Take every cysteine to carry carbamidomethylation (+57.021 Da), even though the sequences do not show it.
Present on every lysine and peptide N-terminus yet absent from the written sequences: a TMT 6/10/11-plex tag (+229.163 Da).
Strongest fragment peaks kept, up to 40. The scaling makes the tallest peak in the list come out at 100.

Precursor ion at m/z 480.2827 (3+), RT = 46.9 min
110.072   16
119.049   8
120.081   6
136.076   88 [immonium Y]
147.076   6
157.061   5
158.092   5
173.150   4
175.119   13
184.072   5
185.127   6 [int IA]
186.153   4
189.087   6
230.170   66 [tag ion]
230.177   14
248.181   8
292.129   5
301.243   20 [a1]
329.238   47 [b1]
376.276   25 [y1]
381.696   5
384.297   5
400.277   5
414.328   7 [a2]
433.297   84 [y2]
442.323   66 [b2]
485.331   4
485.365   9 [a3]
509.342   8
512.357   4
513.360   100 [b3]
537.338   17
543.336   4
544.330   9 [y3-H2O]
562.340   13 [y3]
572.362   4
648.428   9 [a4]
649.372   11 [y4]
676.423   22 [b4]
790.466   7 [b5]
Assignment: VIAYNSEGK
Certainty: 0.99
Other candidates: -
Elemental formula: C59[13C]8H109N13[15N]2O19 | Calculated mass: 1437.8233 Da | Precursor error: +2.0 ppm | Intensity explained: 79% | Bonds covered: 8 of 8 | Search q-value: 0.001 | Protein: Fibronectin type-III domain-containing protein 3A (FNDC3A, Q9Y2H6)

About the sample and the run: Taxon: Homo sapiens. The sample: run type: fraction series; material: cells; fraction: 4. Proteolysis: trypsin. Tandem mass spectra were obtained on Q Exactive HF by means of HCD fragmentation.